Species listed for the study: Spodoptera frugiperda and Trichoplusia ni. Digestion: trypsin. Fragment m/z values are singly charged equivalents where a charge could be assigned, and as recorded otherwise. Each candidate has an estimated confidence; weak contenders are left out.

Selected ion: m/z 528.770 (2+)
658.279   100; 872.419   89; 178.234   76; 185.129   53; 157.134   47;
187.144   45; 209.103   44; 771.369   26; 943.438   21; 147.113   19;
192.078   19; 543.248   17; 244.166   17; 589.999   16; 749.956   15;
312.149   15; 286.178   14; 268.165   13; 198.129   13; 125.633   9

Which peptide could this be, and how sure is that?
LATLN(+0.98)SHGDK
Confidence: almost certain, 98%

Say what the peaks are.
147.113 is y1, 157.134 is a2, 185.129 is b2, 268.165 is b3-H2O, 286.178 is b3, 543.248 is y5, 658.279 is y6, 771.369 is y7, 872.419 is y8, 943.438 is y9

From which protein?
Spectrin beta chain, non-erythrocytic 1 (LOC118278469, A0A9R0E5Y1, Spodoptera frugiperda), residues 2230 to 2239 (not unique: other genes encoding it, 3).